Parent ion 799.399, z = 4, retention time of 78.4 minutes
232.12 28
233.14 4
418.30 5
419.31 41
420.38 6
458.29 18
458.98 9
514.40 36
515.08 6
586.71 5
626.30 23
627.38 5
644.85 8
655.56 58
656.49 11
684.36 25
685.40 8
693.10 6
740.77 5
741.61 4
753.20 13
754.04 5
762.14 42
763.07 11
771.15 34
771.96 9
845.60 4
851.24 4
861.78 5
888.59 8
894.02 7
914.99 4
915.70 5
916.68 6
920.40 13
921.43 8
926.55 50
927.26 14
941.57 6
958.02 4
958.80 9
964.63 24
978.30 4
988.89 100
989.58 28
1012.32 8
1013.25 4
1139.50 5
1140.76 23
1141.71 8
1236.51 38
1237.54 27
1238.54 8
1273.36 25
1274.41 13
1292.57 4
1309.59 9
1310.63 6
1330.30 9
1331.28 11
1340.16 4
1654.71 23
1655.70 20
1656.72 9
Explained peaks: 232.12 is y2, 458.29 is y8(2+), 586.71 is y11(2+), 771.15 is y14(2+), 514.40 is y14(3+), 1340.16 is y24(2+), 894.02 is y24(3+), 926.55 is y25(3+), 419.31 is b1, 888.59 is b6, 1654.71 is b12, 1140.76 is b18(2+), 988.89 is b24(3+), 762.14 is y14-18(2+), 1331.28 is y24-18(2+), 920.40 is y25-18(3+) or y25-17(3+), 420.38 is b1 isotope
Likeliest peptide: (itraq8)-NPPGFAFVEFEDPRDAADAVRELDGR
Estimated probability: 90%
Modified residues: an iTRAQ 8-plex tag on the N-terminus
Theoretical neutral mass: 3193.5735 Da
Share of listed intensity explained: 46%
Residues whose order the peaks leave open: P3-A6, F7-D12, P13-D15, A16-D18, A19-D24, G25-R26

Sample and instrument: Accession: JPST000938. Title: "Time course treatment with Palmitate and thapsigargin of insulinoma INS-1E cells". The sample was obtained from Rattus rattus. Sample conditions: material: INS-1E insulinoma cells; strain: INS-1E. Protease used: trypsin. The spectra come from LTQ Orbitrap Velos, and fragmentation was by CID. Fragments were measured at unit resolution, so match them within 0.5 m/z.